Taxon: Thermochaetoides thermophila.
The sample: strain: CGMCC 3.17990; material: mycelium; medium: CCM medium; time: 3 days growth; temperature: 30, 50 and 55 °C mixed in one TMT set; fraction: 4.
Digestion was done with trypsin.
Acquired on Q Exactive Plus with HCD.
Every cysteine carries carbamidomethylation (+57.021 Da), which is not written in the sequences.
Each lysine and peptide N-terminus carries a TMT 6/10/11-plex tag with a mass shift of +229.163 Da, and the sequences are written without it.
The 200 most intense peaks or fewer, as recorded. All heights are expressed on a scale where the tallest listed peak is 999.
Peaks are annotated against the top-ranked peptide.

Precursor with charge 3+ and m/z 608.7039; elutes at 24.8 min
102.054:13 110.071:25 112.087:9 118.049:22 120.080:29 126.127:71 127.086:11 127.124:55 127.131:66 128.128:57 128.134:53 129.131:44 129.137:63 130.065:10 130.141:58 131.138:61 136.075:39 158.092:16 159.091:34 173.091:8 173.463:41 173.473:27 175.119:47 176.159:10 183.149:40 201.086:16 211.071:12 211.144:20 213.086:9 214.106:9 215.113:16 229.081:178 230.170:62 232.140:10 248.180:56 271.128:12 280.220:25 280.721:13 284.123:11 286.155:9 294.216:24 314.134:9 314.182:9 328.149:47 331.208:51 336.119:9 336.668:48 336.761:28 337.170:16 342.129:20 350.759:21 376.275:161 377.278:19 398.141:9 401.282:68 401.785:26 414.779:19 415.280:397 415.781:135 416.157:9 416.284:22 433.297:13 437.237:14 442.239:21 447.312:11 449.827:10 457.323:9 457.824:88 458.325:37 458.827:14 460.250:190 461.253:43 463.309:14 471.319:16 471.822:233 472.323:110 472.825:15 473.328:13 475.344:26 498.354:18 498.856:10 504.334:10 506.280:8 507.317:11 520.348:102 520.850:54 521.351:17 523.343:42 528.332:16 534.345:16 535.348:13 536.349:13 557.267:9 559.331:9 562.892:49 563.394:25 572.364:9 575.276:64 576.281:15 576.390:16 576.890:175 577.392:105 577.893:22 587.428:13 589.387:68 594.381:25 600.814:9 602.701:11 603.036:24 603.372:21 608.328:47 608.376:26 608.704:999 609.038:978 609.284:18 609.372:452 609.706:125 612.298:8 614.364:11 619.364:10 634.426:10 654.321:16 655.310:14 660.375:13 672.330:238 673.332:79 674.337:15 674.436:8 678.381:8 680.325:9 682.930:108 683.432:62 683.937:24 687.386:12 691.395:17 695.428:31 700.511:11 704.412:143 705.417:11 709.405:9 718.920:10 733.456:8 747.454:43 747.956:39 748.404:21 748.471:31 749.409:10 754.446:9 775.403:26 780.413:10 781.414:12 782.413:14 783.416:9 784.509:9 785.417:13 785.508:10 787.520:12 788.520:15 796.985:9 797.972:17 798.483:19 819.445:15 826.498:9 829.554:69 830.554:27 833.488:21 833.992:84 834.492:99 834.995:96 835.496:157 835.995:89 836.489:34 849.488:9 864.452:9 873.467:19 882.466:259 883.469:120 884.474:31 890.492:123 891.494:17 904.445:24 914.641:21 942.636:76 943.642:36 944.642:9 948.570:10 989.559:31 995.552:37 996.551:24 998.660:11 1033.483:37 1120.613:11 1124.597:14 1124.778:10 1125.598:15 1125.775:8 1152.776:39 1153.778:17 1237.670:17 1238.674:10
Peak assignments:
175.119	y1 +R
232.140	y2 +G
331.208	y3 +V
460.250	y4 +E
575.276	y5 +N[+0.9840]
672.330	y6 +P
336.668	y6^2+
785.417	y7 +L
882.466	y8 +P
995.552	y9 +I
1124.597	y10 +E
1237.670	y11 +I
587.428	b1 +K
294.216	b1^2+
700.511	b2 +I
350.759	b2^2+
829.554	b3 +E
415.280	b3^2+
942.636	b4 +I
471.822	b4^2+
520.348	b5^2+ +P
1152.776	b6 +L
576.890	b6^2+
682.930	b8^2+ +PN[+0.9840]
747.454	b9^2+ +E
796.985	b10^2+ +V
158.092	y1-NH3
215.113	y2-NH3
314.182	y3-NH3
442.239	y4-H2O
557.267	y5-H2O
654.321	y6-H2O
655.310	y6-NH3
864.452	y8-H2O
463.309	b4-NH3^2+
914.641	a4
1124.778	a6
602.701	precursor-H2O^3+
608.704	precursor^3+
183.149	int IP-CO
211.144	int IP
213.086	int PN[+0.9840]
342.129	int PN[+0.9840]E
102.054	E immonium
112.087	R-NH3 immonium
230.170	intact tag
126.127	reporter ion
127.124	reporter ion
127.131	reporter ion
128.128	reporter ion
128.134	reporter ion
129.131	reporter ion
129.137	reporter ion
130.141	reporter ion
131.138	reporter ion
337.170	y6^2+ iso1
415.781	b3^2+ iso1
416.284	b3^2+ iso2
461.253	y4 iso1
472.323	b4^2+ iso1
472.825	b4^2+ iso2
473.328	b4^2+ iso3
520.850	b5^2+ iso1
521.351	b5^2+ iso2
576.281	y5 iso1
577.392	b6^2+ iso1
577.893	b6^2+ iso2
609.038	precursor^3+ iso1
609.372	precursor^3+ iso2
609.706	precursor^3+ iso3
673.332	y6 iso1
674.337	y6 iso2
683.432	b8^2+ iso1
683.937	b8^2+ iso2
747.956	b9^2+ iso1
830.554	b3 iso1
883.469	y8 iso1
884.474	y8 iso2
943.642	b4 iso1
944.642	b4 iso2
996.551	y9 iso1
1125.598	y10 iso1
1125.775	a6 iso1
1153.778	b6 iso1
1238.674	y11 iso1
Top hit: KIEIPLPN[+0.9840]EVGR
Probability correct: 99%
Modifications: deamidation on N8; Calculated monoisotopic mass: 1823.0922 Da; Share of listed intensity explained: 68%; Bond coverage: 11 of 11; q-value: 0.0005; From protein: 26S protease subunit RPT4 (26S protease subunit SUG2)-like protein (CTHT_0003750, G0RZQ0); Location: 300-311; Measured neutral mass: 1823.090 Da; Order not shown by the fragments: none